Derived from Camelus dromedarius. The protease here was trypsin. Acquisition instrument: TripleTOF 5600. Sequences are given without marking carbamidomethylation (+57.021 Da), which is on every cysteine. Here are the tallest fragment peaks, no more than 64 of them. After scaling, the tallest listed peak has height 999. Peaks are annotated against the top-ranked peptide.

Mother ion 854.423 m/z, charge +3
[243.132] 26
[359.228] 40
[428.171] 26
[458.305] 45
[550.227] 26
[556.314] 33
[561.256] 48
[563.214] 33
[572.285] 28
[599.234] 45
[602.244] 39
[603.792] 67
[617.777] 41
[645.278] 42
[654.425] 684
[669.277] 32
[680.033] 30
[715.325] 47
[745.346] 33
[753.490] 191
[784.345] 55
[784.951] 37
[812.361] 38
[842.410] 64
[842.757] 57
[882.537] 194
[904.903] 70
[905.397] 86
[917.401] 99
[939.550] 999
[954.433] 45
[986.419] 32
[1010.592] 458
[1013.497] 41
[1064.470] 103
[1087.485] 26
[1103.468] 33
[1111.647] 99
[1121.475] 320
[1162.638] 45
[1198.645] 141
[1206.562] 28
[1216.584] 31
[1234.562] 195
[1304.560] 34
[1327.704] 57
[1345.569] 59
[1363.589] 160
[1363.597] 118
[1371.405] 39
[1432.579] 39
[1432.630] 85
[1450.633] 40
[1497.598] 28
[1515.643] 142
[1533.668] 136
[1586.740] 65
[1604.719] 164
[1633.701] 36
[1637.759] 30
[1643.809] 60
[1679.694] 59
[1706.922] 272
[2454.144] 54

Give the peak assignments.
939.550 [y9]; 654.425 [y6]; 1010.592 [y10]; 1121.475 [b10]; 1234.562 [b11]; 882.537 [y8]; 753.490 [y7]; 1604.719 [b15-H2O]; 1198.645 [y12]; 1533.668 [b14-H2O]; 1363.597 [b12]; 1064.470 [b9]; 917.401 [b8]; 1111.647 [y11]; 905.397 [b17²⁺ M+1]; 1432.630 [b13-H2O]; 904.903 [b17²⁺]; 1345.569 [b12-H2O]; 1679.694 [b16]; 1327.704 [y13]; 784.345 [b7-H2O]; 561.256 [b10²⁺]; 715.325 [b6]; 954.433 [b18²⁺]; 458.305 [y4]; 617.777 [b11²⁺]; 359.228 [y3]; 1450.633 [b13]; 602.244 [b5]; 556.314 [y11²⁺]; 1103.468 [b10-H2O]; 1216.584 [b11-H2O]; 1206.562 [a11]; 243.132 [int EL]

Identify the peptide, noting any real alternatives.
1) TFSHELSDFGLESTAGEVPVVAIR [99%]

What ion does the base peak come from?
The signal at m/z 939.550 corresponds to y9, namely the last 9 residues (GEVPVVAIR), charge 1+.

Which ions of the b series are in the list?
b5, b6, b8, b9, b10, b11, b12, b13, b16, b17 and b18.

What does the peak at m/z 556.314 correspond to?
The m/z 556.314 peak is y11²⁺, meaning the last 11 residues (TAGEVPVVAIR), charge 2+.

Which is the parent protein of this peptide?
Protein disulfide-isomerase (Cadr_000005435, A0A5N4E2F0), residues 310 to 333.